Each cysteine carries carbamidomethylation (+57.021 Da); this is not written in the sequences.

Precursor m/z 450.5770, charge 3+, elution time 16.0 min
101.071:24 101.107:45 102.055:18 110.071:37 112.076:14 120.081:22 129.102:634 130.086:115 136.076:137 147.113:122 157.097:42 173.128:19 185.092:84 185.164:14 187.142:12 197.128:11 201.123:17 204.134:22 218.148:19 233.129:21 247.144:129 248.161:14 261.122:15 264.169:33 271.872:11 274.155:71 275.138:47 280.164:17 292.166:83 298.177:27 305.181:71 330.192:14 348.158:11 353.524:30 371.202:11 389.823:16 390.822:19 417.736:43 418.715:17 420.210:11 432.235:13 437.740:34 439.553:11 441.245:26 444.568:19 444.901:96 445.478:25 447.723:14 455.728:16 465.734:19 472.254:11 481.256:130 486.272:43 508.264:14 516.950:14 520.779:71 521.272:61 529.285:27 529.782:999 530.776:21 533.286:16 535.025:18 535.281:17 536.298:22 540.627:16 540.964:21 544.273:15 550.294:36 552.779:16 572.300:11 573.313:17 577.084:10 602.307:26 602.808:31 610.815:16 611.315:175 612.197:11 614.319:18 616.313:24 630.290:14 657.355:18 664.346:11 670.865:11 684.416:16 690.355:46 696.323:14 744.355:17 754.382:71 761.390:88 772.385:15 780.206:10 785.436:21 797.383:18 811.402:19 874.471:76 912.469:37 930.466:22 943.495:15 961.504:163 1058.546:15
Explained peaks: y1 147.11; y2 248.16; y3 305.18; y4 420.21; y6 690.36; y7 761.39; y8 874.47; y8++ 437.74; y9 961.50; y9++ 481.26; y10 1058.55; y10++ 529.78; y10+++ 353.52; y11++ 611.32; b2 292.17; b11++ 602.31; y1-H2O 129.10; y1-NH3 130.09; y7-NH3 744.36; y9-H2O 943.50; y9-H2O++ 472.25; y10-H2O++ 520.78; y10-NH3++ 521.27; y11-NH3++ 602.81; b2-H2O 274.16; b2-NH3 275.14; b3-H2O 371.20; b5-NH3 572.30; a1 101.11; a2 264.17; precursor-H2O+++ 444.57; precursor-NH3+++ 444.90; internal PS-CO 157.10; internal SL-CO 173.13; internal PS 185.09; internal SL 201.12; internal YP-CO 233.13; internal YP 261.12; internal PSL-H2O 280.16; internal PSL 298.18; internal YPS 348.16; imm. Y 136.08
What it could be: {"KYPSLANRN(deam)GTK": "98%"}
Calculated monoisotopic mass: 1348.7099 Da
Source protein: Dynamin-1-like protein (DNM1L, O00429)
Protein positions: 272-283
Organism: Homo sapiens
Observed mass: 1348.709 Da
Residues whose order the peaks leave open: N7-R8

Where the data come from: The sample originates from Homo sapiens. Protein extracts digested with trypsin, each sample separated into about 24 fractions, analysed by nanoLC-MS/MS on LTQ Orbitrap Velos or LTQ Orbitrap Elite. The digest was prepared with trypsin. The peptide ions were fragmented by HCD.